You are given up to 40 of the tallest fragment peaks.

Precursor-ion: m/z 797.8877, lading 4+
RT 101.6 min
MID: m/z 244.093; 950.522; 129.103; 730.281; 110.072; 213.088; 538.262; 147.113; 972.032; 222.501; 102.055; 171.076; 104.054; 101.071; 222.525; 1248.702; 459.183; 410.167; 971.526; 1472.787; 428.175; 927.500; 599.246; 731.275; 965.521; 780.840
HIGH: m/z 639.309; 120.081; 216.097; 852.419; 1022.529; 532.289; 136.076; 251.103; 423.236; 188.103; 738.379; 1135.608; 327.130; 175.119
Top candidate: (carb)-NTDQASMPDNTAAQ(deam)KVSHLLGINVTDFTR
Match confidence: moderate
Not ruled out: (carb)-NTDQASMPDN(deam)TAAQKVSHLLGINVTDFTR [very low]; (carb)-NTDQ(deam)ASMPDNTAAQKVSHLLGINVTDFTR [very low]
Explained peaks (top candidate):
101.071 imm Q
104.054 imm M
110.072 imm H
120.081 imm F
175.119 y1
188.103 NT-CO internal
213.088 PD internal
216.097 NT internal
244.093 DQ internal
327.130 PDN internal
423.236 y3
428.175 PDNT internal
538.262 y4
639.309 y5
738.379 y6
852.419 y7
950.522 y17²⁺
1022.529 y9
1135.608 y10
1248.702 y11
1472.787 y13

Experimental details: Species: Homo sapiens. Sample conditions: material: kidney tissue; method: LC-MS/MS, Q Exactive HF. The protein sample was treated with trypsin for digestion. Frag. method: HCD.